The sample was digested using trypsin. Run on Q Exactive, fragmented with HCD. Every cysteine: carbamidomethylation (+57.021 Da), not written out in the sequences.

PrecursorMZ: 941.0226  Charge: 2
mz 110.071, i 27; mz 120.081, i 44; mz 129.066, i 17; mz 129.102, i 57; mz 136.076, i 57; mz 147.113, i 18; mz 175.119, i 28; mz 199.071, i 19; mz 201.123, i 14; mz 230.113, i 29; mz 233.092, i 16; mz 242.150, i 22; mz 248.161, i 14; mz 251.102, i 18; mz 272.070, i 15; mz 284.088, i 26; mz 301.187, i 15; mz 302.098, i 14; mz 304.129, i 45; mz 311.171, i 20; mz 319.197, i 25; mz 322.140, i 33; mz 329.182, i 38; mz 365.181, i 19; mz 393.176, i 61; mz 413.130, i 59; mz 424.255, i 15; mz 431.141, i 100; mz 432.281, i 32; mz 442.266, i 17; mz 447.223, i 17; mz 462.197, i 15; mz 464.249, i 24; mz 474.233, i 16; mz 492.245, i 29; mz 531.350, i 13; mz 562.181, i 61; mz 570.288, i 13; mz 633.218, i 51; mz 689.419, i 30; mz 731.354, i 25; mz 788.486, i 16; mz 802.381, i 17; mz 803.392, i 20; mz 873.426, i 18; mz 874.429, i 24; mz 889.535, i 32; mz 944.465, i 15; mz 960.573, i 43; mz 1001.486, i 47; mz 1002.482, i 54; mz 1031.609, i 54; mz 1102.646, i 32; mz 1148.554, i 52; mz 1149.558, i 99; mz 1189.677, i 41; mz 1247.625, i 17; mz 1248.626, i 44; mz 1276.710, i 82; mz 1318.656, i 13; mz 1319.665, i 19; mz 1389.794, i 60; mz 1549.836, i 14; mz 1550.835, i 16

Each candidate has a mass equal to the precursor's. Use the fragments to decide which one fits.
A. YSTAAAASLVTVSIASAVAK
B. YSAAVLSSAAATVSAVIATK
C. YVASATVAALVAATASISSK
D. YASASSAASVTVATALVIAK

B - YSAAVLSSAAATVSAVIATK.

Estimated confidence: 0.99
Assigned peaks: y1-H2O (129.102); imm Y (136.076); y1 (147.113); int. SAA (230.113); b2-H2O (233.092); int. AAV (242.150); y2 (248.161); b2 (251.102); y3-H2O (301.187); b3-H2O (304.129); y3 (319.197); b3 (322.140); int. SAAV (329.182); a4 (365.181); b4 (393.176); y4 (432.281); a5 (464.249); b5-H2O (474.233); b5 (492.245); y5 (531.350); y7 (689.419); y8 (788.486); y9 (889.535); y10 (960.573); y11 (1031.609); y12 (1102.646); y13 (1189.677); y14 (1276.710); y15 (1389.794)